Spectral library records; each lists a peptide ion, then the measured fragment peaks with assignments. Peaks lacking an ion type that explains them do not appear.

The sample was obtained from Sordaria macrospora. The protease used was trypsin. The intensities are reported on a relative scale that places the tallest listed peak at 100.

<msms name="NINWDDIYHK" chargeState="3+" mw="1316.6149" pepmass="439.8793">
<MZ>976.450 790.371 772.357 675.346 560.322 480.217 447.234 338.176 301.129 284.171 280.663 273.135 266.161 228.134 211.107 200.139 159.092 147.113 136.076 130.086 129.102</MZ>
<h>11 70 15 26 18 16 47 7 45 35 8 43 24 17 15 100 37 17 13 13 12</h>
<ann>"y7" "y6" "y6-H2O" "y5" "y4" "y7-NH3^2" "y3" "y5^2" "int(NW)" "y2" "y4^2" "int(NW-CO)" "y2-H2O" "b2" "b2-NH3" "a2" "immonium W" "y1" "immonium Y" "y1-NH3" "y1-H2O"</ann>
</msms>
Probability correct: 99%

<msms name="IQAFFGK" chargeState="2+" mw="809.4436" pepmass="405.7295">
<MZ>697.365 680.342 569.310 498.272 351.203 347.173 313.189 242.150 225.124 219.114 204.135 200.103 191.118 186.124 147.113 130.087 129.102 120.081 101.072 86.097 84.081</MZ>
<h>4 8 19 6 20 3 2 8 6 4 17 2 3 3 8 2 7 18 2 100 4</h>
<ann>"y6" "y6-NH3" "y5" "y4" "y3" "int(QAF)" "b3" "b2" "b2-NH3" "int(AF)" "y2" "int(QA)" "int(AF-CO)" "y2-H2O" "y1" "y1-NH3" "y1-H2O" "immonium F" "immonium Q" "immonium L/I" "immonium K-NH3"</ann>
</msms>
Probability correct: 99%

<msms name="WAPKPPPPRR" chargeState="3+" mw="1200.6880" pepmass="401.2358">
<MZ>719.432 622.375 545.317 525.325 508.312 472.792 424.271 351.705 351.211 311.692 263.167 258.123 230.128 226.154 195.112 175.119 84.081</MZ>
<h>100 9 5 9 2 7 2 3 2 9 4 3 16 11 2 9 10</h>
<ann>"y6" "y5" "int(PPPPR)" "y4" "y9^2" "y8^2" "y7^2" "y6-NH3^2" "int(PPR)" "y5^2" "y4^2" "b2" "a2" "int(PK)" "int(PP)" "y1" "immonium K-NH3"</ann>
</msms>
Probability correct: 99%

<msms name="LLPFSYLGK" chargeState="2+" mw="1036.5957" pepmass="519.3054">
<MZ>811.434 793.416 714.382 608.308 567.313 495.225 480.283 406.220 398.170 380.157 332.160 317.218 314.148 251.101 245.128 227.175 217.133 204.134 199.180 186.123 147.113 136.076 130.086 129.102 120.081 86.097 84.081</MZ>
<h>86 3 59 9 58 13 10 61 4 2 13 15 5 5 18 23 38 18 100 4 10 4 4 13 8 97 7</h>
<ann>"y7" "y7-H2O" "y6" "int(PFSYL)" "y5" "int(PFSY)" "y4" "y7^2" "int(FSY)" "int(FSY-H2O)" "int(PFS)" "y3" "int(PFS-H2O)" "int(SY)" "int(PF)" "b2" "int(PF-CO)" "y2" "a2" "y2-H2O" "y1" "immonium Y" "y1-NH3" "y1-H2O" "immonium F" "immonium L/I" "immonium K-NH3"</ann>
</msms>
Probability correct: 99%

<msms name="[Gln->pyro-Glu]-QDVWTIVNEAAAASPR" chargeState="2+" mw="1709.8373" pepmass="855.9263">
<MZ>1199.639 1098.597 1068.503 985.504 968.484 886.439 825.408 772.396 726.346 708.337 643.353 613.266 595.250 572.317 512.215 430.242 359.204 326.134 298.141 286.155 272.172 255.145 175.119 159.092</MZ>
<h>24 32 7 100 7 64 4 13 4 35 23 19 65 14 25 10 38 17 6 4 19 3 6 35</h>
<ann>"y12" "y11" "b9" "y10" "y10-NH3" "y9" "b7" "y8" "b6" "b6-H2O" "y7" "b5" "b5-H2O" "y6" "b4" "y4" "y3" "b3" "a3" "int(VW)" "y2" "y2-NH3" "y1" "immonium W"</ann>
</msms>
Probability correct: 99%